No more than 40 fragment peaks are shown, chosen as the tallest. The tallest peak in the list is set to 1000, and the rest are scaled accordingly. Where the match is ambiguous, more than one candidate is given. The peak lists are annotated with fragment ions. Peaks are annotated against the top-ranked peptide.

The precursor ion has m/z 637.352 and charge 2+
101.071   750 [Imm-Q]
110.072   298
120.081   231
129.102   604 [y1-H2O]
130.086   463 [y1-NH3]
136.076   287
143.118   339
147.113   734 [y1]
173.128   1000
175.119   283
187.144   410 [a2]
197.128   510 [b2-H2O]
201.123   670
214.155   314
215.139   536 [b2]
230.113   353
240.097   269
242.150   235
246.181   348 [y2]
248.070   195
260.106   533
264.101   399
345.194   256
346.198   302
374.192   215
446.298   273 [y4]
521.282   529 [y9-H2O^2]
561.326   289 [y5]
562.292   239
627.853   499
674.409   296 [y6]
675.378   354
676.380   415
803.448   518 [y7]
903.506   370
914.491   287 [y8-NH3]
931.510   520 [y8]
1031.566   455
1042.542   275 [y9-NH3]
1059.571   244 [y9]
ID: ITQQELDTVVK
Conf.: almost certain, 99%
Modifications: none
Cleavages seen: 8 of 10
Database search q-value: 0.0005
Protein match: Protein ERGIC-53 (LMAN1, P49257)
Position in protein: 384-394
Measured neutral mass: 1272.689 Da
Peptide ends: one end was not made by the enzyme

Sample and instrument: Organism(s): Homo sapiens. Label-free proteomic comparison of the two craniopharyngioma subtypes, adamantinomatous (ACP) and papillary (PCP), using frozen tumor tissue. Six ACP and six PCP tumors were each analysed by single-run LC-MS/MS to find subtype-associated protein changes. Enzymatic digestion was performed using trypsin. Instrument used: Q Exactive Plus. Fragmentation used: HCD.